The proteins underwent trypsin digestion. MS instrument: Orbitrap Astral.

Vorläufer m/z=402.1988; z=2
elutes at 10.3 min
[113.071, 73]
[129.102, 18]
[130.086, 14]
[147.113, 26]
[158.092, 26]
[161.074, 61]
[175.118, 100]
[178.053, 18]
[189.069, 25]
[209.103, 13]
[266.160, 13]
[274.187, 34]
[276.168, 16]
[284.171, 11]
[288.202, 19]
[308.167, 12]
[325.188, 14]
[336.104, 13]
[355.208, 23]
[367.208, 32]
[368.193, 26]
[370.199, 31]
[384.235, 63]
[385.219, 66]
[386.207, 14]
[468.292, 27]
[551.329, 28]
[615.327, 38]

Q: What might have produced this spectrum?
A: GMM(+15.99)LAHK
Probability: 0.99
Other contenders: nothing close

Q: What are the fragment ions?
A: 129.10 y1-H2O+; 130.09 y1-NH3+; 147.11 y1+; 161.07 a2+; 189.07 b2+; 266.16 y2-H2O+; 276.17 y5-CH4SO++; 284.17 y2+; 308.17 y5++; 336.10 b3+; 355.21 y3+; 370.20 precursor-CH4SO++; 468.29 y4+; 551.33 y5-CH4SO+; 615.33 y5+

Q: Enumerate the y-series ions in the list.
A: y1, y2, y3, y4 and y5.